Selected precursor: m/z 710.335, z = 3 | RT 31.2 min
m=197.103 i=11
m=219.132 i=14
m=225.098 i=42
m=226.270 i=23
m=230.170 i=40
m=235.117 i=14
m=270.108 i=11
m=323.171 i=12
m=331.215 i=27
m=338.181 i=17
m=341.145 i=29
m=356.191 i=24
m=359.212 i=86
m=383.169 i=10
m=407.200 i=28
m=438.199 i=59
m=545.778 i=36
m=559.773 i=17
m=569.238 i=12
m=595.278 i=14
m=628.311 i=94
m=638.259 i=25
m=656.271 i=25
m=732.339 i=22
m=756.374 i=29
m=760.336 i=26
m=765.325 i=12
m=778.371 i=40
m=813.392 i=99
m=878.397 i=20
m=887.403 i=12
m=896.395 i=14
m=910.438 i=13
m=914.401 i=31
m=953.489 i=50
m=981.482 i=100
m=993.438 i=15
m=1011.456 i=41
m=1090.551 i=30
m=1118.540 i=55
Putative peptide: [TMT6plex]-EPGDQGPAHPPGADMSHSL (prob. 99%)
Calculated monoisotopic mass: 2127.9847 Da | Cleavages seen: 12 of 18 | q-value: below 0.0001 | From protein: Small ribosomal subunit protein uS2m (MRPS2, Q9Y399) | Residues: 278-296 | Precursor neutral mass: 2127.983 Da
Assigned peaks: 219.132 is y2+; 356.191 is y3+; 760.336 is y7+; 914.401 is y9+; 1011.456 is y10+; 359.212 is b1+; 628.311 is b4+; 756.374 is b5+; 813.392 is b6+; 910.438 is b7+; 981.482 is b8+; 1118.540 is b9+; 559.773 is b9++; 778.371 is b14++; 887.403 is b16++; 338.181 is y3-H2O+; 896.395 is y9-H2O+; 993.438 is y10-H2O+; 878.397 is b16-H2O++; 331.215 is a1+; 953.489 is a8+; 1090.551 is a9+; 197.103 is internal SH-CO; 225.098 is internal SH; 235.117 is internal HP; 270.108 is internal PGD; 323.171 is internal PPGA; 341.145 is internal PGAD; 438.199 is internal PPGAD; 569.238 is internal PPGADM; 230.170 is cleaved tag

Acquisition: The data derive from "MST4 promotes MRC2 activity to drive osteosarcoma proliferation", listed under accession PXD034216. The sample derives from Homo sapiens. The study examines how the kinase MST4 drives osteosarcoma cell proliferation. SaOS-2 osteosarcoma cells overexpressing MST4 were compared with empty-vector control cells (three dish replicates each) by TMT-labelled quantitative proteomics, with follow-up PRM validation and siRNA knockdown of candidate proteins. Experimental condition: strain: SaOS-2; material: osteosarcoma cells; tmt mix: MST4 overexpression and empty vector control, three replicates each. Protease for the digest: trypsin. The instrument was Orbitrap Fusion, and the fragmentation method was HCD.